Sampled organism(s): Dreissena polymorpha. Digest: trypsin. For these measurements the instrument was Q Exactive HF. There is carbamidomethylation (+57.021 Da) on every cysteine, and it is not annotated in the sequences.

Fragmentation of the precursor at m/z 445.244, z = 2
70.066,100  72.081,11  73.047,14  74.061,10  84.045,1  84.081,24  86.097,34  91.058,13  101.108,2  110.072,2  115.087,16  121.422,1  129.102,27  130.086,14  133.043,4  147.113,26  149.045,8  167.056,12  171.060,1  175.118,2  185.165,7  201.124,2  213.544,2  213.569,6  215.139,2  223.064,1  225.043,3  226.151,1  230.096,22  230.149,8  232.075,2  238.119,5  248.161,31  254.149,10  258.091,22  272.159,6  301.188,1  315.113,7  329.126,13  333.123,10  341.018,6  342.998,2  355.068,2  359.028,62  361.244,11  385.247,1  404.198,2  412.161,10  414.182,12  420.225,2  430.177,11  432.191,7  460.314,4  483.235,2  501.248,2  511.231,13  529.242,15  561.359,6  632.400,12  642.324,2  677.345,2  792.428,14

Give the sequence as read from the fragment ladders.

Precursor record: m/z 445.244 | charge 2+ | neutral mass 888.473 Da.

y series, read from the C-terminus, beginning at water plus a proton (19.018):
y1 147.113: +128.095 = K
y2 248.161: +101.048 = T
y3 361.244: +113.083 = L/I
y4 460.314: +99.070 = V
y5 561.359: +101.045 = T
y6 632.400: +71.041 = A
y7 792.428: +160.028 = C(+57.02)
From the end of the y ladder to the whole peptide (MH+): 97.05 = P

b ions: N-terminus first, starting mass one proton (1.007):
b2 258.091: +257.084 = maybe C(+57.02) + P, or E + Q; order not shown
b3 329.126: +71.035 = A
b4 430.177: +101.051 = T
b5 529.242: +99.065 = V
b6 642.324: +113.082 = L/I
From the final b ion to the whole peptide (MH+ minus water): 229.15 = maybe K + T; order not shown

Peptide matched to the spectrum: PCATVITK, computed mass 888.474 Da. The mass differences alone cannot distinguish L from I.

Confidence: confident
Fragment matches:
mz,ion
70.066,immonium P
72.081,immonium V
74.061,immonium T
84.081,immonium K-NH3
86.097,immonium L/I
101.108,immonium K
129.102,y1-H2O
130.086,y1-NH3
133.043,immonium C(cam)
147.113,y1
201.124,internal-TV
215.139,internal-IT
230.096,a2
230.149,y2-H2O
232.075,internal-CA
248.161,y2
254.149,internal-ATV-H2O
258.091,b2
272.159,internal-ATV
315.113,internal-CAT-H2O
329.126,b3
333.123,internal-CAT
361.244,y3
385.247,internal-ATVI
412.161,b4-H2O
430.177,b4
432.191,internal-CATV
460.314,y4
501.248,a5
511.231,b5-H2O
529.242,b5
561.359,y5
632.400,y6
642.324,b6
792.428,y7